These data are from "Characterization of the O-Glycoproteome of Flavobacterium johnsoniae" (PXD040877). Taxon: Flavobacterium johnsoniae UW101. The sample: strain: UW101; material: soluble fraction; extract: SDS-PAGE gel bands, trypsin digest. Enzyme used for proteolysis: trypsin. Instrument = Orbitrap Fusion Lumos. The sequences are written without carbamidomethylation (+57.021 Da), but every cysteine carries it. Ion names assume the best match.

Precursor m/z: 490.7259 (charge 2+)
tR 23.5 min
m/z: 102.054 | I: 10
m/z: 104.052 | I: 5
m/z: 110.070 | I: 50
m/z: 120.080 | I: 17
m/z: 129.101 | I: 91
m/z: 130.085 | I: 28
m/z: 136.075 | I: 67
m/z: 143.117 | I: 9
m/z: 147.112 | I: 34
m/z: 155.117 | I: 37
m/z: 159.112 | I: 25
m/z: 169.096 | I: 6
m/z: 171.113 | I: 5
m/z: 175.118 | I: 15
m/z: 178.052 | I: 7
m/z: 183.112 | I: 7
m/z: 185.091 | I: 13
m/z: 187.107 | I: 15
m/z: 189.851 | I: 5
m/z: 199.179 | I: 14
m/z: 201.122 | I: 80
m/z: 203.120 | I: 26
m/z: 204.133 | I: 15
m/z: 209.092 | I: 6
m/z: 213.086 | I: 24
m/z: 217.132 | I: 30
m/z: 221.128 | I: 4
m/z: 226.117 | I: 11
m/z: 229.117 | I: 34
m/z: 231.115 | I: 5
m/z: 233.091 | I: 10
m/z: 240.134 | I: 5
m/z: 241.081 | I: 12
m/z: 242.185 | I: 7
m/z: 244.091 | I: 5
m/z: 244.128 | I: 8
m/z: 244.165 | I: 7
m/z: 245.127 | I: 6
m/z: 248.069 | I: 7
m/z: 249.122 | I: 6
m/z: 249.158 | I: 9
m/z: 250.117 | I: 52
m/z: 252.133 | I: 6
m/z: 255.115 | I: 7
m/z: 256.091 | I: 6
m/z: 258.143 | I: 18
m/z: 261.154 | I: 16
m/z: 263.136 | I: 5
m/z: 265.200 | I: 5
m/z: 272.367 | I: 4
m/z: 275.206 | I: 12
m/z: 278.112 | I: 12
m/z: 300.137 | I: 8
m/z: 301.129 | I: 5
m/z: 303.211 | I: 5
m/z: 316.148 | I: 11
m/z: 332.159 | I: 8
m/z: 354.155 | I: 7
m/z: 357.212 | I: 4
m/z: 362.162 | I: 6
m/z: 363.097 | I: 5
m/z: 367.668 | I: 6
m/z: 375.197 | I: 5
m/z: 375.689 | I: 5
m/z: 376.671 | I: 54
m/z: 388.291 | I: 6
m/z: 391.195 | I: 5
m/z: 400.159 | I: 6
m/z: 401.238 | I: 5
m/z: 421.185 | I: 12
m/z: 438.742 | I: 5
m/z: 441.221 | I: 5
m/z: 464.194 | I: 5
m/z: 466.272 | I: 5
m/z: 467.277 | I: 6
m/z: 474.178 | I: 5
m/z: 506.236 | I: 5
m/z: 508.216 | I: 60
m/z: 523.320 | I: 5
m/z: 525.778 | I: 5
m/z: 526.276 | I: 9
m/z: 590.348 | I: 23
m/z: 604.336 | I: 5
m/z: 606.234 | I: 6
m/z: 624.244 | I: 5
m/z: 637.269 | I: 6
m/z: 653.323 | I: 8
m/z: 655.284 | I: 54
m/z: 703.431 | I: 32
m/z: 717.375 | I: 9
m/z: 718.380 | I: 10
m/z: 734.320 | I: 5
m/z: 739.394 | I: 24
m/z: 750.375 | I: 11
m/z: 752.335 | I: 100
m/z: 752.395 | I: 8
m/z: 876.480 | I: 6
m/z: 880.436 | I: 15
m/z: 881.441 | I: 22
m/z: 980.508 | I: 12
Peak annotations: 147.112 is y1, 261.154 is y2, 421.185 is y3, 508.216 is y4, 655.284 is y5, 752.335 is y6, 376.671 is y6++, 229.117 is b2, 129.101 is y1-H2O, 130.085 is y1-NH3, 244.128 is y2-NH3, 637.269 is y5-H2O, 734.320 is y6-H2O, 367.668 is y6-H2O++, 201.122 is a2, 332.159 is internal-PFS, 606.234 is internal-PFSCN, 102.054 is E immonium, 120.080 is F immonium
Assignment: VEPFSCNK, probability 99%
Modifications: only the fixed ones | Formula: C42H65N11O14S | Theoretical neutral mass: 979.4433 Da | Intensity explained: 40% | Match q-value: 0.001
Probably co-isolated: NYISDLKK (2+, m/z 490.77): 275.206 is y2, 278.112 is b2, 388.291 is y3, 391.195 is b3, 590.348 is y5, 703.431 is y6